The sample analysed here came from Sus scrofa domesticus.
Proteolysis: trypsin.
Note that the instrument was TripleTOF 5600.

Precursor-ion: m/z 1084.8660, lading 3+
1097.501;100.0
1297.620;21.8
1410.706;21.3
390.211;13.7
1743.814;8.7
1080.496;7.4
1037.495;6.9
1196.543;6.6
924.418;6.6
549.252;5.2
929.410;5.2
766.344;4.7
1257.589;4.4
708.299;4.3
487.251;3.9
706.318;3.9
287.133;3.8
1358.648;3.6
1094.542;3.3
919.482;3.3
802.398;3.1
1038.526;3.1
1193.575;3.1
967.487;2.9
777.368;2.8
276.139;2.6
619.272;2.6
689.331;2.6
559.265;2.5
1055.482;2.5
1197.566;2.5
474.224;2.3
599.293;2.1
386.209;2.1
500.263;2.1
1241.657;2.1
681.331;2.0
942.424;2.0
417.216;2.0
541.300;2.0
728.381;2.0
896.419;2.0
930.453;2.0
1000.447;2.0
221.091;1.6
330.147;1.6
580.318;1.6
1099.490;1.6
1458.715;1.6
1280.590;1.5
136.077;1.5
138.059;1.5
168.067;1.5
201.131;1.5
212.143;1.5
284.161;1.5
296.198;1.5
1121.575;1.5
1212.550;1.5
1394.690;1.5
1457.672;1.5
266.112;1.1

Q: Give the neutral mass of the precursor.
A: 3251.576 Da, the result of (m/z minus 1.00728) times 3.

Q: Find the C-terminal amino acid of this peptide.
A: It is arginine (R).

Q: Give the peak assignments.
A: 1097.501 y9, 1297.620 y11, 1410.706 y12, 390.211 y3, 1743.814 b16, 1080.496 y9-NH3, 1037.495 b9, 924.418 b8, 549.252 y9++, 929.410 y7, 766.344 y6, 1257.589 b11, 708.299 internal PAYFND, 706.318 b6, 287.133 internal TNA, 1358.648 b12, 276.139 b2, 619.272 y5, 559.265 b5-H2O, 896.419 a8, 1000.447 y8, 221.091 internal GY, 1280.590 y11-NH3, 136.077 imm(Y), 1457.672 b13

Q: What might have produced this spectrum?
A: M(ox)KETAEAFLGYTVTNAVITVPAYFNDSQR
Reliability: 0.99

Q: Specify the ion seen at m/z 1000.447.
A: The annotation at m/z 1000.447 is y8, which stands for the last 8 residues (AYFNDSQR), charge 1+.

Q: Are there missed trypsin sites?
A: Yes, 1; the enzyme did not cut after K2.